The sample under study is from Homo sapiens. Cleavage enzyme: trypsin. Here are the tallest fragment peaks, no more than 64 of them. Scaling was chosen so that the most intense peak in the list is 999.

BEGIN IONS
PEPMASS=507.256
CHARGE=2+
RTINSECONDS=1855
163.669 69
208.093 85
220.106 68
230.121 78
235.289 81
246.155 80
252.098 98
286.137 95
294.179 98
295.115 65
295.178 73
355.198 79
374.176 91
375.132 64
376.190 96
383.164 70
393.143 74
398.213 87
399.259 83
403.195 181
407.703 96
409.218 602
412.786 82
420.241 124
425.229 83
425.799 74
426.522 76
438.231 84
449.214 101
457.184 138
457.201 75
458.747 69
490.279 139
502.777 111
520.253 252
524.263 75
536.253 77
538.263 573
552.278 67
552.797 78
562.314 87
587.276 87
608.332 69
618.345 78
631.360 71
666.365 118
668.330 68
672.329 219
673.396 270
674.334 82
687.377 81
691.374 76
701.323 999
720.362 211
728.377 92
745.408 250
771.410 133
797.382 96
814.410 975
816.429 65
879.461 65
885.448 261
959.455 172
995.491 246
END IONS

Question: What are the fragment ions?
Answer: 246.155 (y2), 295.178 (b3-H2O), 407.703 (y6++), 409.218 (y3), 520.253 (y4-H2O), 538.263 (y4), 587.276 (b5-H2O), 701.323 (y5), 797.382 (y6-NH3), 814.410 (y6), 885.448 (y7)

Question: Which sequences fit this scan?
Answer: QALYEYAR, secure, 99%

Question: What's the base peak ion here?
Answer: m/z 701.323 corresponds to y5, i.e. the last 5 residues (YEYAR), charge 1+.

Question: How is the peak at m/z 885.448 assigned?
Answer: m/z 885.448 is due to y7, that is, the last 7 residues (ALYEYAR), charge 1+.

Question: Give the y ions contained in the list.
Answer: y2, y3, y4, y5, y6 and y7.

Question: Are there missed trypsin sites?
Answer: Missed cleavages: none.